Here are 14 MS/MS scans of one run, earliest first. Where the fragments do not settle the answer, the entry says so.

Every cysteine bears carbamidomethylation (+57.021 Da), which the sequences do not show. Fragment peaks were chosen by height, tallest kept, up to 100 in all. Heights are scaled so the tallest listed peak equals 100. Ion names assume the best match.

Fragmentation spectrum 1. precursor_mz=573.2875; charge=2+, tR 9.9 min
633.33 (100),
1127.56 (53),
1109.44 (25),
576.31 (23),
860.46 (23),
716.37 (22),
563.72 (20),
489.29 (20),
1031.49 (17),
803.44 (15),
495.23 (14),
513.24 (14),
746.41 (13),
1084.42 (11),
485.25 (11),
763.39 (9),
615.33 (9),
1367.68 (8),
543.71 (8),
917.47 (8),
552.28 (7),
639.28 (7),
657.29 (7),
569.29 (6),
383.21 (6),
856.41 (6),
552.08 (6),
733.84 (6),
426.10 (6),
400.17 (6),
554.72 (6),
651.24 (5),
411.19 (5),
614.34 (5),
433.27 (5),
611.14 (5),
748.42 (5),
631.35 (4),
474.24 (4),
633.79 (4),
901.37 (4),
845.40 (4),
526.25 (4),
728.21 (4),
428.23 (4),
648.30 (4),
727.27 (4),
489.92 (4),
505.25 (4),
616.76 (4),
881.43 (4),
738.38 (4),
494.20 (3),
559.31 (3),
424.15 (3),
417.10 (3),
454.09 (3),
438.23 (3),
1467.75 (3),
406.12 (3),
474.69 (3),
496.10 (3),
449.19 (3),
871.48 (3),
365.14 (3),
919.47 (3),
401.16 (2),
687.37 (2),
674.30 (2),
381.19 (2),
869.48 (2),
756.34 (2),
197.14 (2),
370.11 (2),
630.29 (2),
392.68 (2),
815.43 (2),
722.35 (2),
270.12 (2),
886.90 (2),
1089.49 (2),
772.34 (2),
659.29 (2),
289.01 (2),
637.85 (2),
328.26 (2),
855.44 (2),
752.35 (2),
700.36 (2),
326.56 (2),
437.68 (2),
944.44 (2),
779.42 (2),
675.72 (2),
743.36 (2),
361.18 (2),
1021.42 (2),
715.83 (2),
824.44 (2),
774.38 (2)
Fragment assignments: no assignments
Best hit: not identified

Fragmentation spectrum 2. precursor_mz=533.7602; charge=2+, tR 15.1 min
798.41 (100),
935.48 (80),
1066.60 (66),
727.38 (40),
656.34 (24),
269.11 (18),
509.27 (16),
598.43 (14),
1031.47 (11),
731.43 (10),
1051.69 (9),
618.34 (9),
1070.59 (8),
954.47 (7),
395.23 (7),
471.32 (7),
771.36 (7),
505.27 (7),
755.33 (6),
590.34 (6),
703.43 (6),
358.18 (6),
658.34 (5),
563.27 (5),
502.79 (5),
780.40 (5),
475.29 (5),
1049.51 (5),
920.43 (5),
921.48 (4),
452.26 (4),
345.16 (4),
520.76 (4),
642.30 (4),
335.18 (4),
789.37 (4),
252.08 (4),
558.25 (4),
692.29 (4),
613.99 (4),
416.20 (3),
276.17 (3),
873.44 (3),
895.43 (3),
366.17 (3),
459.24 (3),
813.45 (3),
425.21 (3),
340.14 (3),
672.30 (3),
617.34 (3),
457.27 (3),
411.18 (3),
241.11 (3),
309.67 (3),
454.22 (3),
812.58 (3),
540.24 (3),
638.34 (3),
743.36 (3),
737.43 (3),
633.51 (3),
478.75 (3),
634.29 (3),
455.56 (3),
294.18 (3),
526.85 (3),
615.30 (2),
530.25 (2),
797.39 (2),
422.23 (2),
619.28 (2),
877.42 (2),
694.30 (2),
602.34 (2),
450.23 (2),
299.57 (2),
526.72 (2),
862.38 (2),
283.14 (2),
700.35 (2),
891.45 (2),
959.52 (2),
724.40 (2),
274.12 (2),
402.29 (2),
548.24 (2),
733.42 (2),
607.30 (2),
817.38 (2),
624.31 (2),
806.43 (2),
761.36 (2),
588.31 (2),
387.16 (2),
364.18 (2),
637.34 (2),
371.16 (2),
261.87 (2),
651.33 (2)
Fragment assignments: {"294.18": "y2", "395.23": "y3", "509.27": "y5", "656.34": "y6", "727.38": "y7", "798.41": "y8", "935.48": "y9", "269.11": "b2", "340.14": "b3", "411.18": "b4", "558.25": "b5", "276.17": "y2-H2O", "638.34": "y6-H2O", "780.40": "y8-H2O", "459.24": "y9-H2O 2+", "540.24": "b5-H2O", "755.33": "b8-H2O", "530.25": "a5"}
Best hit: MHAAFGGTFK (near certain, 99%)
Calculated mass: 1065.5066 Da; Precursor error: -0.7 ppm; Species: Homo sapiens

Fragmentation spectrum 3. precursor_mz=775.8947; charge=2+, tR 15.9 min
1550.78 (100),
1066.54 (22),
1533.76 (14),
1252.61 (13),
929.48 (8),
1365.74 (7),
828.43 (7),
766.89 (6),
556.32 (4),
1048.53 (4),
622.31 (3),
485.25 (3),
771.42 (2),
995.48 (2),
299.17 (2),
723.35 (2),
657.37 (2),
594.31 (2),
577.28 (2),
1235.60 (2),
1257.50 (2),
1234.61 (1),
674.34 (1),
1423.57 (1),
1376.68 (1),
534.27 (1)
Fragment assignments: {"556.32": "y5", "657.37": "y6", "771.42": "y7", "828.43": "y8", "929.48": "y9", "1066.54": "y10", "1252.61": "y11", "299.17": "b3", "485.25": "b4", "622.31": "b5", "723.35": "b6", "995.48": "b9", "1376.68": "b13", "1048.53": "y10-H2O", "1234.61": "y11-H2O", "1235.60": "y11-NH3", "674.34": "y12-H2O 2+", "594.31": "a5", "766.89": "prec-H2O 2+", "1550.78": "prec"}
Best hit: NALWHTGNTPGQVR (near certain, 99%)
Calculated mass: 1549.7750 Da; Precursor error: -0.1 ppm

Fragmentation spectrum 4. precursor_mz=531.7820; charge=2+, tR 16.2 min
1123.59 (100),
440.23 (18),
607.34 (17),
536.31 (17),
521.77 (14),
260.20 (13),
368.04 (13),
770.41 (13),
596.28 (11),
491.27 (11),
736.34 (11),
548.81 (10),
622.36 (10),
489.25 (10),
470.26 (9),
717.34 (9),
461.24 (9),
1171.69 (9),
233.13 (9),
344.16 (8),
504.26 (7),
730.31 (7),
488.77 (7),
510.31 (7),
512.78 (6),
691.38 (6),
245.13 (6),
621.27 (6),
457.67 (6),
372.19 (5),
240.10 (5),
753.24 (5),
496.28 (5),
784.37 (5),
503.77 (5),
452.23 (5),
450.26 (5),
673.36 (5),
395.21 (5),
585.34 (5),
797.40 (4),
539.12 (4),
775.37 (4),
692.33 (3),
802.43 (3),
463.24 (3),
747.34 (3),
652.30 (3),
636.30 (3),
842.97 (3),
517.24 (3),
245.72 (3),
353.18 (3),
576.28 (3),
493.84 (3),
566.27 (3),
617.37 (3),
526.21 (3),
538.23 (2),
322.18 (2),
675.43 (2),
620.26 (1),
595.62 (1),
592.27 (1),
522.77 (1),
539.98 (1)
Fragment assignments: no assignments
Best hit: not identified

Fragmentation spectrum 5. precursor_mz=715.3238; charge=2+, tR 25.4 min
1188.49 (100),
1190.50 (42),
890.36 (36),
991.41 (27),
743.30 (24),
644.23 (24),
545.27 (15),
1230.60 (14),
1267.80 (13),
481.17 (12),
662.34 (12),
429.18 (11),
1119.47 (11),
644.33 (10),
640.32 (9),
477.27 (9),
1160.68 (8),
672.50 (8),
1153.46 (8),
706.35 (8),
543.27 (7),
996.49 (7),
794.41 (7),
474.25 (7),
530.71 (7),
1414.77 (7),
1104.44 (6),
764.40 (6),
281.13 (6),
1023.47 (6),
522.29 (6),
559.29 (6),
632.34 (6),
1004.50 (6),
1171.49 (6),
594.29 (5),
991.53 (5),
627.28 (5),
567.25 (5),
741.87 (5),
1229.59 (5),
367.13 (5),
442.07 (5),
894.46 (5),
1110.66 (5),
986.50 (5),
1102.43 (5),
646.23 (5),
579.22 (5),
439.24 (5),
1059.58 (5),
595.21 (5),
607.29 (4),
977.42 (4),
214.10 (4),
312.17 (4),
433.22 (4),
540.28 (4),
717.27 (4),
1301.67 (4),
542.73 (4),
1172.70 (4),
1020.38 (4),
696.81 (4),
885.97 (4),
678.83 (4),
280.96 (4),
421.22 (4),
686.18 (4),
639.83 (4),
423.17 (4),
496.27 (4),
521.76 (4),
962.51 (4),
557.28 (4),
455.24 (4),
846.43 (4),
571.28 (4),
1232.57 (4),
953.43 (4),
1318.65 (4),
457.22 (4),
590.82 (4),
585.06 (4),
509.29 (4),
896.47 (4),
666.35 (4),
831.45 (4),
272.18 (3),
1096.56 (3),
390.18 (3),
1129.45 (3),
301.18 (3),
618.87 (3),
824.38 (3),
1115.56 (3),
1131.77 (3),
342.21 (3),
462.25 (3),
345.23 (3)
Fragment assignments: no assignments
Best hit: unknown

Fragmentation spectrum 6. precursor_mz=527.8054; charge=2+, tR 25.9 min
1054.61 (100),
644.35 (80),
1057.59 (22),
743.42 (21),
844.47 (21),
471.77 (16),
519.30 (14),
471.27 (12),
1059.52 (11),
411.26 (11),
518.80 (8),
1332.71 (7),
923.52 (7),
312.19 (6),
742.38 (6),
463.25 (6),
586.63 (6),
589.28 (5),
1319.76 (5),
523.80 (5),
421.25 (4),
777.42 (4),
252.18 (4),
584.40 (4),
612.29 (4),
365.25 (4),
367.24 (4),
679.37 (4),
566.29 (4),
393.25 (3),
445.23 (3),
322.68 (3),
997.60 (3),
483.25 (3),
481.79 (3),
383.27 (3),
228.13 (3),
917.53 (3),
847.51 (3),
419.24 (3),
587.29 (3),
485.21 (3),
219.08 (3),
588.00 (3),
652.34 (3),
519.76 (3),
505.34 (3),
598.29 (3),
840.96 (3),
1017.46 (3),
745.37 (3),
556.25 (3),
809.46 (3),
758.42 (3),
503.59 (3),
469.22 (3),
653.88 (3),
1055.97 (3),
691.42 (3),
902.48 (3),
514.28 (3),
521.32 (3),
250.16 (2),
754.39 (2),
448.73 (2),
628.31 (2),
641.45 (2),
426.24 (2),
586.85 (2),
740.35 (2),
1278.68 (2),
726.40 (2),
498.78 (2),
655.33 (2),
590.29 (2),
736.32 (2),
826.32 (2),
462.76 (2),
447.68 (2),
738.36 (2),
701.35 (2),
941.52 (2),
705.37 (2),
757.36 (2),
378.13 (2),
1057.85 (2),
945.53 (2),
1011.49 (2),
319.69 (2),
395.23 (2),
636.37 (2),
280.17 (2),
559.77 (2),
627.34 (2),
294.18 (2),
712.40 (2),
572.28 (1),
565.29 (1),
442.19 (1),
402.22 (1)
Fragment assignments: no assignments
Best hit: not identified

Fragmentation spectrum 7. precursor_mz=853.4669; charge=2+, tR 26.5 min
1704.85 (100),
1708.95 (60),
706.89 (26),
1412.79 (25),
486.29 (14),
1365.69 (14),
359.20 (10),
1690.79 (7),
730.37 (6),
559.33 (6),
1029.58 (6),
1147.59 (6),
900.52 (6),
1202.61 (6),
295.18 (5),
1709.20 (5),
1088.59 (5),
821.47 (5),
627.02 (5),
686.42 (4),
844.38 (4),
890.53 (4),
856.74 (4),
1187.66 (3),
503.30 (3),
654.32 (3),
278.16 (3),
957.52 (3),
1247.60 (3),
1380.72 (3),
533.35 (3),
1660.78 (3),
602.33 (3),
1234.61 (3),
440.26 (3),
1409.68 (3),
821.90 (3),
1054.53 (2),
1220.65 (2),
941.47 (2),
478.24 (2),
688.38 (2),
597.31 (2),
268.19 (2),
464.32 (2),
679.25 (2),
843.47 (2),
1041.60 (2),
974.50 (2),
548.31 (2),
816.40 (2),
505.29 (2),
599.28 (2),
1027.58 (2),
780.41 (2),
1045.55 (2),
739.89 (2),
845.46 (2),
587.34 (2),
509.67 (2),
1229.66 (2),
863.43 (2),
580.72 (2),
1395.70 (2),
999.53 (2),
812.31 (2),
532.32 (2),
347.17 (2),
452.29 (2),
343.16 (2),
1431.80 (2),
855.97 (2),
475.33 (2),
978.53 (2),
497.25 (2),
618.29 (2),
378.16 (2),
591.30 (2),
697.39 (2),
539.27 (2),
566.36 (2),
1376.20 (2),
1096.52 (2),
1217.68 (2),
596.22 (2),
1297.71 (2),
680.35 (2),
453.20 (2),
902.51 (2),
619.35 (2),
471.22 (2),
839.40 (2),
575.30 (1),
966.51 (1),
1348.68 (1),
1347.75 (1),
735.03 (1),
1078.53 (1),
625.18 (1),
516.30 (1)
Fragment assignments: {"486.29": "y4", "686.42": "y6", "1147.59": "y10", "347.17": "b3", "559.33": "b5", "688.38": "b6", "1220.65": "b11", "780.41": "b14 2+", "1229.66": "y11-NH3", "1412.79": "y13-H2O", "706.89": "y13-H2O 2+", "1202.61": "b11-H2O", "821.47": "prec-CH4SO 2+"}
Best hit: M[Oxidation]KALVEQGFTVPEIK (very likely, 90%)
Calculated mass: 1704.9120 Da; Precursor error: +4.2 ppm; Species: Homo sapiens

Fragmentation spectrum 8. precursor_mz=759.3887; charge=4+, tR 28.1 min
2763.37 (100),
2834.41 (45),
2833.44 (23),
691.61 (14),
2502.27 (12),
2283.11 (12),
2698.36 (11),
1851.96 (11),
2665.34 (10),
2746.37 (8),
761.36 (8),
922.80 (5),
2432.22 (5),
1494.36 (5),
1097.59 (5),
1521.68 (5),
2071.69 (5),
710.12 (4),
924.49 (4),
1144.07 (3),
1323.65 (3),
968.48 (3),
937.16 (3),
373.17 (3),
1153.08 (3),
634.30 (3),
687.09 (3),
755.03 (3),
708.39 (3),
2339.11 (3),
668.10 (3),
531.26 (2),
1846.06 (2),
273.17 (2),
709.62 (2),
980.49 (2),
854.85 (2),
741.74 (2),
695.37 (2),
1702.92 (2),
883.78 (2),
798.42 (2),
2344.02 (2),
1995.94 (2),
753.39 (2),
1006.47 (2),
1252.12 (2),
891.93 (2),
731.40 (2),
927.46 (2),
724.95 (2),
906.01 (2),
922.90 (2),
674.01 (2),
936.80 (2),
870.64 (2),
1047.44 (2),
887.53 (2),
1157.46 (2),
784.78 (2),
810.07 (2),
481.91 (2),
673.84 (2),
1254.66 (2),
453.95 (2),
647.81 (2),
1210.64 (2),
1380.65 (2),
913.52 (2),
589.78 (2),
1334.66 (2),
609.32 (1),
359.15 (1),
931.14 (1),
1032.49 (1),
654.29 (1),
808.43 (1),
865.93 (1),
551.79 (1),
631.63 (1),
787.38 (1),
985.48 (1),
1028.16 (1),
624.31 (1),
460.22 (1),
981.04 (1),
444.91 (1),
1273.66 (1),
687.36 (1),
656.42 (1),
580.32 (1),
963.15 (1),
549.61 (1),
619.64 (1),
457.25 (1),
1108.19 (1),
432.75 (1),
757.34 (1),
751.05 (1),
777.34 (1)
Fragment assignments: {"798.42": "y6", "1210.64": "y10", "1702.92": "y14", "2432.22": "y20", "1252.12": "y21 2+", "2763.37": "y23", "2834.41": "y24", "1380.65": "b24 2+", "1144.07": "y19-NH3 2+", "2746.37": "y23-NH3"}
Best hit: SLAPYAQDTQEKLNHQLEGLTFQM[Oxidation]KK (very likely, 90%)
Calculated mass: 3033.5230 Da; Precursor error: +0.9 ppm; Species: Homo sapiens

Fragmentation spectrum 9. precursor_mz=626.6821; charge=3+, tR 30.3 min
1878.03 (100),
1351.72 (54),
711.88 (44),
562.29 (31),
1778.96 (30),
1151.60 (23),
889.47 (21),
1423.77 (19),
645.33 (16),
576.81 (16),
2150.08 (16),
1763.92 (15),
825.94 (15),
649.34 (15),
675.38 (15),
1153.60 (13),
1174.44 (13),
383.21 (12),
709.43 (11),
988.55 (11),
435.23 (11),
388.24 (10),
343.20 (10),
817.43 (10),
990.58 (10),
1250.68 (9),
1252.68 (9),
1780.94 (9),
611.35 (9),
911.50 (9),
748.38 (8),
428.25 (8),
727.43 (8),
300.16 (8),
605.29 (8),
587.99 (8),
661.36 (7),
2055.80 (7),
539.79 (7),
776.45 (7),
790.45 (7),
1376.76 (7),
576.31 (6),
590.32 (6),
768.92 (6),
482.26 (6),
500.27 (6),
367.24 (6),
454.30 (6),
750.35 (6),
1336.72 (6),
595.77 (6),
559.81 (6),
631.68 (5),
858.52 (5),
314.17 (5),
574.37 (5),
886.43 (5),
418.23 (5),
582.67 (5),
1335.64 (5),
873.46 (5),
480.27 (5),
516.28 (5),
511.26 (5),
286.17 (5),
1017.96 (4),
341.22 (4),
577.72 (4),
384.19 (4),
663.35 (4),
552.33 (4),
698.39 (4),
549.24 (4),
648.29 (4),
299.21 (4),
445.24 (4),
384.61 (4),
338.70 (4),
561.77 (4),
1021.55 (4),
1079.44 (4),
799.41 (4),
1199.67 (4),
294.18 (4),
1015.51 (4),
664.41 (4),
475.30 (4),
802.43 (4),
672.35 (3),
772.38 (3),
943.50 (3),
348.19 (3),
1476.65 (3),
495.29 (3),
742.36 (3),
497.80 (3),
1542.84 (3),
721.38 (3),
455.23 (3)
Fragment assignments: {"562.29": "y5", "675.38": "y6", "889.47": "y8", "445.24": "y8 2+", "988.55": "y9", "1151.60": "y10", "576.31": "y10 2+", "1250.68": "y11", "1351.72": "y12", "711.88": "y13 2+", "825.94": "y15 2+", "1778.96": "y16", "343.20": "b3", "727.43": "b7", "495.29": "b9 2+", "817.43": "y15-NH3 2+", "709.43": "b7-H2O", "873.46": "b8-NH3", "1542.84": "b14-NH3", "1878.03": "prec", "300.16": "int(DLA)", "428.25": "int(KDLA)"}
Best hit: VKDLATVYVDVLKDSGR (near certain, 99%)
Calculated mass: 1877.0258 Da; Precursor error: -0.7 ppm; Species: Homo sapiens

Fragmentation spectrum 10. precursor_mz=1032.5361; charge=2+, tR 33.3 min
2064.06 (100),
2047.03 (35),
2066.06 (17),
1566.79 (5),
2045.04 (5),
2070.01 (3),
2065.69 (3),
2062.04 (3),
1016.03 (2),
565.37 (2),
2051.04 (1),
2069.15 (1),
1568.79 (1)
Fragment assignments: {"1566.79": "y13", "2064.06": "prec"}
Best hit: QQLKPYTMDLMEQVALR (toss-up, 60%)

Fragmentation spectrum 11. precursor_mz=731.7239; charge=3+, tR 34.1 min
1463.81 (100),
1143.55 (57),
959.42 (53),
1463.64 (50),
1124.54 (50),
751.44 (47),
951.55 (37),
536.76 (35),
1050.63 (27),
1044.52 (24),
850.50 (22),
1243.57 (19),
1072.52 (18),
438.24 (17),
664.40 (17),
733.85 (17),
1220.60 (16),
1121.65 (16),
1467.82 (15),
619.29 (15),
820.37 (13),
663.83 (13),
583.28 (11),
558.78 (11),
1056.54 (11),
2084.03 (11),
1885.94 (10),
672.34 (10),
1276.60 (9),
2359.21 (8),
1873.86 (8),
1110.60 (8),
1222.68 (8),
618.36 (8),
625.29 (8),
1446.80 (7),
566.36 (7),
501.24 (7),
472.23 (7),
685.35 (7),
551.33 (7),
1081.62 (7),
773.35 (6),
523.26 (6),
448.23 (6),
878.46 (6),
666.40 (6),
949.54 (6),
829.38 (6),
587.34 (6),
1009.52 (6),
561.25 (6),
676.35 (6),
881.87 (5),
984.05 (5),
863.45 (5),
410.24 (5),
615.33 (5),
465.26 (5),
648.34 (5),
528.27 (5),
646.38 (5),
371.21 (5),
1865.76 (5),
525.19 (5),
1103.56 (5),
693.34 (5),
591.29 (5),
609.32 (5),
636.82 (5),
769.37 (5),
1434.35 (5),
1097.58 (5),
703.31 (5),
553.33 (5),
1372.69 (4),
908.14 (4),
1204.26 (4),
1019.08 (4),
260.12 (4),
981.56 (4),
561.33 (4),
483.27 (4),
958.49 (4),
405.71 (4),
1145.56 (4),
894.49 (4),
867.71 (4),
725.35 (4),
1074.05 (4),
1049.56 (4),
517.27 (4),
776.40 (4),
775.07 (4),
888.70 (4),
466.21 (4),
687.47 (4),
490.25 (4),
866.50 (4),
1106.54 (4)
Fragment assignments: {"438.24": "y4", "664.40": "y6", "751.44": "y7", "850.50": "y8", "951.55": "y9", "1050.63": "y10", "1121.65": "y11", "561.33": "y11 2+", "646.38": "y13 2+", "490.25": "b4", "619.29": "b5", "773.35": "b7", "959.42": "b9", "1072.52": "b10", "536.76": "b10 2+", "1143.55": "b11", "672.34": "b13 2+", "878.46": "b17 2+", "472.23": "b4-H2O", "663.83": "b13-NH3 2+", "591.29": "a5", "1044.52": "a10"}
Best hit: SM[Oxidation]VREPGEGLAVTVSLIGAYK (near certain, 99%)
Calculated mass: 2192.1511 Da; Precursor error: -0.6 ppm; Species: Homo sapiens

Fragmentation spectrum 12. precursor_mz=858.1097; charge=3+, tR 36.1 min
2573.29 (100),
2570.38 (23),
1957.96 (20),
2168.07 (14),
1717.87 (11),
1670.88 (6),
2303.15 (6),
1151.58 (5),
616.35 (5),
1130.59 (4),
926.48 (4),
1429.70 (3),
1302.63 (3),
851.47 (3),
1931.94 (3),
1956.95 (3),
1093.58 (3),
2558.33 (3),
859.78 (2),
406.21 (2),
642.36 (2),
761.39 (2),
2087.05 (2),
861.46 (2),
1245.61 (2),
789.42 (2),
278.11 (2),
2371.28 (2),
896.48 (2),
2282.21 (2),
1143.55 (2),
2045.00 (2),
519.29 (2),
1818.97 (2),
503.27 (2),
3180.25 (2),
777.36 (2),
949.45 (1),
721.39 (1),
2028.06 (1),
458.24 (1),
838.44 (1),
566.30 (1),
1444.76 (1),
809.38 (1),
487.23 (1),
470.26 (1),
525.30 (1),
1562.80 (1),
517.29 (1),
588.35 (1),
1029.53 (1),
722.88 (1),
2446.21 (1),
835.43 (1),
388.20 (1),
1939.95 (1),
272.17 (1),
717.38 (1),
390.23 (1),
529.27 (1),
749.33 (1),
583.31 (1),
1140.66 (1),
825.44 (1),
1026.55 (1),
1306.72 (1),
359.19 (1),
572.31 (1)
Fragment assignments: {"272.17": "y2", "458.24": "y4", "529.27": "y5", "642.36": "y6", "789.42": "y7", "926.48": "y8", "1130.59": "y10", "1956.95": "y18", "406.21": "b3", "503.27": "b4", "616.35": "b5", "1140.66": "b10", "1939.95": "y18-NH3", "1026.55": "y19-H2O 2+", "388.20": "b3-H2O", "588.35": "a5"}
Best hit: KYNPIPSVQLMGNGFHFLAGEPR (very likely, 90%)
Calculated mass: 2571.3056 Da; Precursor error: +0.6 ppm; Species: Homo sapiens

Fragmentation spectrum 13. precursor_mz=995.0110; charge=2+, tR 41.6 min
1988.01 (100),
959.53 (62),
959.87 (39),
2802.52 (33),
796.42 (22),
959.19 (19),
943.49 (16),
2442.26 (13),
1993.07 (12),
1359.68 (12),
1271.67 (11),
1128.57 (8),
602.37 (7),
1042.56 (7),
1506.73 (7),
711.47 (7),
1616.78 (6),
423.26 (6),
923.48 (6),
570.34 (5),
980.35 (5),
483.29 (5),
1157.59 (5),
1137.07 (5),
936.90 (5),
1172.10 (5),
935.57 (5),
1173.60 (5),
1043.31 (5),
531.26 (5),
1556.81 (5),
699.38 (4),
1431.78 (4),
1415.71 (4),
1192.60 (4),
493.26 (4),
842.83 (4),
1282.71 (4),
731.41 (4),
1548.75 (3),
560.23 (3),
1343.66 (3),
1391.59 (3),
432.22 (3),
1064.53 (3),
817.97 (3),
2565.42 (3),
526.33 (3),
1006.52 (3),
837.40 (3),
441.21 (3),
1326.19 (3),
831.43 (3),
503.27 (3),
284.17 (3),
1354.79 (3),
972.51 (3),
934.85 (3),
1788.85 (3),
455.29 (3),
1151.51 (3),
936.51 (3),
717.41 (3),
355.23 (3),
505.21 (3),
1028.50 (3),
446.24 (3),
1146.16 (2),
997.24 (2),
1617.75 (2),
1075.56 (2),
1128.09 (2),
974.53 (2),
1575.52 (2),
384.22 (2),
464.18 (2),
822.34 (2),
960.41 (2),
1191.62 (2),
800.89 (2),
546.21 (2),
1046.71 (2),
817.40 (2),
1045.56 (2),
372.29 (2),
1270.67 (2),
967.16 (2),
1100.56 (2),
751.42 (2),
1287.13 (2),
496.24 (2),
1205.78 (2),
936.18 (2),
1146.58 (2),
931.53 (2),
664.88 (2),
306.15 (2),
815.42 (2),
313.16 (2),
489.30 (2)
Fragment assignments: no assignments
Best hit: unknown
Several fragments fit a peptide of similar m/z: VGVVQFSNDVFPEFYLK/2 at m/z 994.51, with b4 355.23, y3 423.26, b5 483.29, y6 796.42, y7 943.49, y8 1042.56, y9 1157.59, b11 1192.60

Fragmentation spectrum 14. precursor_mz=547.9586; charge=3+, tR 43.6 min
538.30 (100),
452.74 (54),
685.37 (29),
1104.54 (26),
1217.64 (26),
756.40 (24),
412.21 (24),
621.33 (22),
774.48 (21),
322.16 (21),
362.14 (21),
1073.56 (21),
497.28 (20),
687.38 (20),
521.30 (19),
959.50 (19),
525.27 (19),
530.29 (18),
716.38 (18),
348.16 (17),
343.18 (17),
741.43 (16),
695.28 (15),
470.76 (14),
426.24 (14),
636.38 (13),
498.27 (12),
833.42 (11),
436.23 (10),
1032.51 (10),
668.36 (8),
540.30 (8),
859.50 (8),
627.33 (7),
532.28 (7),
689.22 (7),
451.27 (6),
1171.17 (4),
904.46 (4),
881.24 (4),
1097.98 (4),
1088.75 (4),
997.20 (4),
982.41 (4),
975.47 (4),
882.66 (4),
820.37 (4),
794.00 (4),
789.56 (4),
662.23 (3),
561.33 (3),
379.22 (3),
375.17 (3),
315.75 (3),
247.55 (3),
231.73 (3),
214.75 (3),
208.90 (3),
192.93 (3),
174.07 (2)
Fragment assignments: {"451.27": "y3", "538.30": "y4", "685.37": "y5", "343.18": "y5 2+", "756.40": "y6", "1032.51": "y8", "521.30": "b5-H2O", "525.27": "int(PNLAE)"}
Best hit: ITPNLAEFAFSLYR (very likely, 90%)
Calculated mass: 1640.8562 Da; Precursor error: -1.4 ppm; Species: Homo sapiens

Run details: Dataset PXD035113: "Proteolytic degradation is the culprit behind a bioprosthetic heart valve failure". Source species: Homo sapiens. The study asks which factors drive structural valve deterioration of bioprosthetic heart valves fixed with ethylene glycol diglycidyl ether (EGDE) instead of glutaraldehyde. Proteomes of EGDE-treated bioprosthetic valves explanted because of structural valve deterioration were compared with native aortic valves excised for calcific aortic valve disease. Leaflet tissue homogenised in T-PER with protease inhibitors, acetone precipitation, urea, DTT/iodoacetamide, trypsin digestion, C18 ZipTip desalting; nanoUHPLC C18 (Bruker Fifteen column), timsTOF Pro DDA-PASEF, positive mode. Protease for the digest: trypsin.